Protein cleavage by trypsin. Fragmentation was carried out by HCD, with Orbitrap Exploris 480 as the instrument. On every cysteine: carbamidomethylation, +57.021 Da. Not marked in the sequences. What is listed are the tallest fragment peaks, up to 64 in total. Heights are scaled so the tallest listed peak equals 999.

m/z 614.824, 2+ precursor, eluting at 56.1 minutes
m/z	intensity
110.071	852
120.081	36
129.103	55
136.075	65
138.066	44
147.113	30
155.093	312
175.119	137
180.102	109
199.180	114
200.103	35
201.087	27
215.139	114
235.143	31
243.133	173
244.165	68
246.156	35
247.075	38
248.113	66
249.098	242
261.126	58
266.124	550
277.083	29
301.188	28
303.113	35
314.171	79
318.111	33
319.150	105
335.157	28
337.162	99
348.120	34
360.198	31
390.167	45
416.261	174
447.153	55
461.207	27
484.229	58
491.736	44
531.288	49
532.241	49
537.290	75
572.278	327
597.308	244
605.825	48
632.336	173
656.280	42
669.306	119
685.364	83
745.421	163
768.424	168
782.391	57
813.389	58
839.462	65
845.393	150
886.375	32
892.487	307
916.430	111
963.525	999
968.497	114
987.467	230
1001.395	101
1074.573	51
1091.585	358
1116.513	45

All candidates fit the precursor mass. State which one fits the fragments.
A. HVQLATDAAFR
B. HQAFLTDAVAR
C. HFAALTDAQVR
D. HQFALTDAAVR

Candidate B, HQAFLTDAVAR.

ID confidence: very strong
Interpreted peaks:
110.071,immonium H
120.081,immonium F
175.119,y1
200.103,int QA
215.139,int LT
246.156,y2
248.113,b2-H2O
249.098,b2-NH3
266.124,b2
319.150,b3-H2O
337.162,b3
416.261,y4
484.229,b4
531.288,y5
537.290,y10-H2O++
597.308,b5
605.825,precursor-H2O++
632.336,y6
745.421,y7
813.389,b7
892.487,y8
963.525,y9
1091.585,y10
Apparently also in the isolation window: IEAACIPDNAR (2+), giving b2 243.133, b3 314.171, y3 360.198, y5 572.278, y6 685.364, y7 845.393, y8 916.430, y9 987.467, y10 1116.513